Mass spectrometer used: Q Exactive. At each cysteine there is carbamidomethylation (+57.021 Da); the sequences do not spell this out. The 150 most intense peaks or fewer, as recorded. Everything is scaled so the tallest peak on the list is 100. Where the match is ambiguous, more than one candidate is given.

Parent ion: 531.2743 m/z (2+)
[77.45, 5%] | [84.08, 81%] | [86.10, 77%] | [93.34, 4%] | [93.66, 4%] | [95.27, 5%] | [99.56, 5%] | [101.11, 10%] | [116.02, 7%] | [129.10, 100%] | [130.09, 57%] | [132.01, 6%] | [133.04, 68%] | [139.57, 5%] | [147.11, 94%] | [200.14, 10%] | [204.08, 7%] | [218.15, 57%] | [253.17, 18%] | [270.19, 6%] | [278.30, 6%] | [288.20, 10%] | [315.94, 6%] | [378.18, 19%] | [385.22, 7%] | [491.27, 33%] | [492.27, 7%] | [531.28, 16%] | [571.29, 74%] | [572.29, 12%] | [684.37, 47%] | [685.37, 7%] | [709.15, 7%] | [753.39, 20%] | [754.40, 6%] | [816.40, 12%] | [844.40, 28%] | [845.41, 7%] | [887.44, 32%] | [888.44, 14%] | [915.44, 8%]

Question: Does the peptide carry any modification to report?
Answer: None to report.

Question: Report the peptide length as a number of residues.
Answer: 9 residues.

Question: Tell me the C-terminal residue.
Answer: K, lysine.

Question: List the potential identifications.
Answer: LRDADLCAK (high, 99%)

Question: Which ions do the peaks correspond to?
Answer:
84.08	Imm-K-NH3
86.10	Imm-L/I
101.11	Imm-K
129.10	y1-H2O
130.09	y1-NH3
133.04	Imm-C(cam)
147.11	y1
200.14	y2-H2O
218.15	y2
253.17	b2-NH3
270.19	b2
378.18	y3
385.22	b3
491.27	y4
492.27	y4 M+1
531.28	p++
571.29	b5
572.29	b5 M+1
684.37	b6
685.37	b6 M+1
816.40	a7
844.40	b7
845.41	b7 M+1
887.44	a8
888.44	a8 M+1
915.44	b8

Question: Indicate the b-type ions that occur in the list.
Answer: b2, b3, b5, b6, b7 and b8.